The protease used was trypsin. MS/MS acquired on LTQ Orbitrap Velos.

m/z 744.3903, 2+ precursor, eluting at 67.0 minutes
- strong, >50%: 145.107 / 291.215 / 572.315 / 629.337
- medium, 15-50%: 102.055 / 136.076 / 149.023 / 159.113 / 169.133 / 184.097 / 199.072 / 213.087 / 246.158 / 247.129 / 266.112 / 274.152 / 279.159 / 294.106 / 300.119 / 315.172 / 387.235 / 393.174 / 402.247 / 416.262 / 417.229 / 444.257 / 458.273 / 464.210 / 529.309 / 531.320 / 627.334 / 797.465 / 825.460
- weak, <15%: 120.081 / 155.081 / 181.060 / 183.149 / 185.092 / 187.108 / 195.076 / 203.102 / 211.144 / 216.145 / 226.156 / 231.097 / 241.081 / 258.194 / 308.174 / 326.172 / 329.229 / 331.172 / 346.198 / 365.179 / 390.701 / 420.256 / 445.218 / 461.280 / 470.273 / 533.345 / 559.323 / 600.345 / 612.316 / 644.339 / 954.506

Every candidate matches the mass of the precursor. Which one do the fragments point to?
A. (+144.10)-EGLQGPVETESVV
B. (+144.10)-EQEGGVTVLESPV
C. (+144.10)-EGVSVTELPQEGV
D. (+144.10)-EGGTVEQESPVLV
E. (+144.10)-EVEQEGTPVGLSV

(+144.10)-EGLQGPVETESVV (A).

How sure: confident
Marked peaks:
- imm. E, 102.055
- intact tag, 145.107
- a1, 246.158
- b1, 274.152
- internal PVE, 326.172
- b2, 331.172
- a3, 416.262
- b3, 444.257
- b4, 572.315
- b5-NH3, 612.316
- b5, 629.337
- a7, 797.465
- b7, 825.460
- b8, 954.506